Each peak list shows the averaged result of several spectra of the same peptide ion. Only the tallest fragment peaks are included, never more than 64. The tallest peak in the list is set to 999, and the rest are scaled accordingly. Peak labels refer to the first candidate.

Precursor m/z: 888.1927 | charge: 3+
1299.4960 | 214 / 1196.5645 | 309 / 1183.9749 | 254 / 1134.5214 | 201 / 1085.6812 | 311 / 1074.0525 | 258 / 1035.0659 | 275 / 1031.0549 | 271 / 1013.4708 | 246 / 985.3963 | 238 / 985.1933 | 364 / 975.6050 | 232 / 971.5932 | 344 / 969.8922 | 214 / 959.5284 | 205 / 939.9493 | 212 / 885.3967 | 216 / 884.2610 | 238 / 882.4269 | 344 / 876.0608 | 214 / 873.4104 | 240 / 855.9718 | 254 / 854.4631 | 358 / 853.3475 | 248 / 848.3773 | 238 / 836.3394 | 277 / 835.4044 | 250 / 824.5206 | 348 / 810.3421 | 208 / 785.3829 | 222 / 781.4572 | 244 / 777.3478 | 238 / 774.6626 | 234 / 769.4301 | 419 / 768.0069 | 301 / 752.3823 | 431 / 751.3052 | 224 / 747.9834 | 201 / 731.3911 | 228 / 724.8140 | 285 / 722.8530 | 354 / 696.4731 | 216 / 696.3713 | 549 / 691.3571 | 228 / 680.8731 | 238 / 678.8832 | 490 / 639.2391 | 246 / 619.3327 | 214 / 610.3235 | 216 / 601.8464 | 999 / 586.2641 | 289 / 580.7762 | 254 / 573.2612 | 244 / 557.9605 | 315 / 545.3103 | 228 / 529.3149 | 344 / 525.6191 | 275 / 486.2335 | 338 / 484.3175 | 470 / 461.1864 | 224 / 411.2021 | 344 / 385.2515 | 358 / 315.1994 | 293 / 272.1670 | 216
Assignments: y(2) (272.17), y(3) (385.25), y(4) (484.32), y(6) (696.47), y(7) (824.52), y(8) (971.59), b(4) (619.33), b(9) 2+ (601.85), b(11)-H2O 2+ (678.88)
Best hit: RYWLPILLFTAGFLFQVLVLPR, very likely
Molecular formula: C135H204N30O26
Theoretical neutral mass: 2661.5563 Da
Share of listed intensity explained: 20%
Order not fixed by the main ion series: R1-L4, P5-F9, T10-L14, V17-L18, P21-R22

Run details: Species of origin: Zea mays. Peptide fragmentation: CID.